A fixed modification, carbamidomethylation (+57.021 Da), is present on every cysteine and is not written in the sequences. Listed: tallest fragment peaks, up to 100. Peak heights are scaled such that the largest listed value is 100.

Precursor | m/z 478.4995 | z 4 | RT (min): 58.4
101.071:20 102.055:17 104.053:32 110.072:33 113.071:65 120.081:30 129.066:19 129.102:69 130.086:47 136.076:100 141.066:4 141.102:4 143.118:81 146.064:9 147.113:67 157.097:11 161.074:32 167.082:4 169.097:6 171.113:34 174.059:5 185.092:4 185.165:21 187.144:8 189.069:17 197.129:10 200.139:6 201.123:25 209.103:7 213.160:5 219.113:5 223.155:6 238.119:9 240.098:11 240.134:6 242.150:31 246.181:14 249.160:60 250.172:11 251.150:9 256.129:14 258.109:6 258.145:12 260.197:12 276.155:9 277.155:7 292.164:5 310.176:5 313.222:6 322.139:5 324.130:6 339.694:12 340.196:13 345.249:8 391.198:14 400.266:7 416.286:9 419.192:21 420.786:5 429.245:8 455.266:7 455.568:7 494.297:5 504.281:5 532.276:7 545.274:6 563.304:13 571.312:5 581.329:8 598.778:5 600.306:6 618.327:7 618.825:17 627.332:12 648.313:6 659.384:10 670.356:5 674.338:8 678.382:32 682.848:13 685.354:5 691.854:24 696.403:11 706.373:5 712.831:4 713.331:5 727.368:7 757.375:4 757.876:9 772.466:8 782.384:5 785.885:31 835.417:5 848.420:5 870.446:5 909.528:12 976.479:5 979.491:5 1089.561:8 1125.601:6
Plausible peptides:
1. AGLVGMEQSEHLRQVEK	0.99
Modified residues: none
Calculated mass: 1909.9680 Da
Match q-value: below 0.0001
From protein: Epiplakin (Eppk1, Q8R0W0)
Position in protein: 1314-1330
Taxon: Mus musculus
Fragment ions:
mz,ion
101.071,a2
102.055,imm. E
104.053,imm. M
110.072,imm. H
129.066,b2
129.102,y1-H2O
130.086,y1-NH3
147.113,y1
242.150,b3
258.145,y2-H2O
276.155,y2
455.266,y7²⁺
563.304,y9²⁺
618.327,y10-H2O²⁺
618.825,y10-NH3²⁺
627.332,y10²⁺
659.384,y5
682.848,y11-H2O²⁺
691.854,y11²⁺
757.375,y12²⁺
772.466,y6
785.885,y13²⁺
835.417,y14²⁺
909.528,y7
1125.601,y9

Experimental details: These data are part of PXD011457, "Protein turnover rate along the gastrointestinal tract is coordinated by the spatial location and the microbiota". The sample originates from Mus musculus. Digestion protease: trypsin. The spectra were recorded with HCD fragmentation.